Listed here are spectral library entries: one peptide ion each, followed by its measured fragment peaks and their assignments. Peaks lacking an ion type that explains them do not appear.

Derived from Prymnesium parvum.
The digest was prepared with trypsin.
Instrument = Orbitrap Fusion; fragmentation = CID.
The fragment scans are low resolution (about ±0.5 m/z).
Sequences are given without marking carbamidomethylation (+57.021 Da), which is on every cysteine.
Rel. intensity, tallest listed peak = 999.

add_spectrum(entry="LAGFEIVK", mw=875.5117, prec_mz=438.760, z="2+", mz_array=np.array([147.1, 157.1, 185.1, 242.1, 361.3, 429.8, 488.3, 490.2, 635.4, 636.4, 692.4, 693.4, 730.4, 731.4, 763.4, 764.4]), intensity_array=np.array([31, 213, 460, 21, 24, 46, 27, 38, 21, 11, 999, 556, 43, 21, 173, 88]), ann=["y1", "a2", "b2", "b3", "a4", "parent-H2O²⁺", "y4", "a5", "y5", "y5 iso1", "y6", "y6 iso1", "b7", "b7 iso1", "y7", "y7 iso1"])
Assignment confidence: confident

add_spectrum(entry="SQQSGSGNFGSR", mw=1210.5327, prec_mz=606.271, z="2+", mz_array=np.array([175.1, 216.1, 262.3, 319.2, 327.2, 344.2, 431.2, 466.2, 488.2, 575.3, 580.4, 637.4, 724.3, 746.3, 781.4, 868.5, 979.4, 996.5]), intensity_array=np.array([158, 999, 246, 734, 165, 483, 348, 367, 165, 182, 278, 396, 340, 228, 447, 731, 143, 542]), ann=["y1", "b2", "y2", "y3", "b3-NH3", "b3", "b4", "y4", "b5", "b6", "y5", "y6", "y7", "b8", "y8", "y9", "y10-NH3", "y10"])
Assignment confidence: confident

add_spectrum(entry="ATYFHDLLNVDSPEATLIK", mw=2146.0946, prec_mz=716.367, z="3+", mz_array=np.array([260.2, 386.3, 474.2, 475.3, 529.3, 538.2, 545.2, 578.9, 587.8, 593.8, 645.3, 656.4, 674.4, 688.8, 706.9, 771.5, 848.4, 858.3, 961.5, 962.4, 973.5, 1001.1, 1072.6, 1075.5, 1174.6, 1186.6]), intensity_array=np.array([55, 171, 278, 69, 146, 307, 184, 143, 541, 171, 278, 42, 96, 295, 100, 561, 119, 200, 348, 59, 999, 111, 101, 317, 70, 60]), ann=["y2", "y7²⁺", "y4", "y4 iso1", "b9-H2O²⁺", "b9²⁺", "y5", "b10-H2O²⁺", "b10²⁺", "y11²⁺", "b11²⁺", "y6-H2O", "y6", "b12²⁺", "y13²⁺", "y7", "b7", "y8", "b8", "b8 iso1", "y9", "b18²⁺", "y10", "b9", "b10", "y11"])
Assignment confidence: confident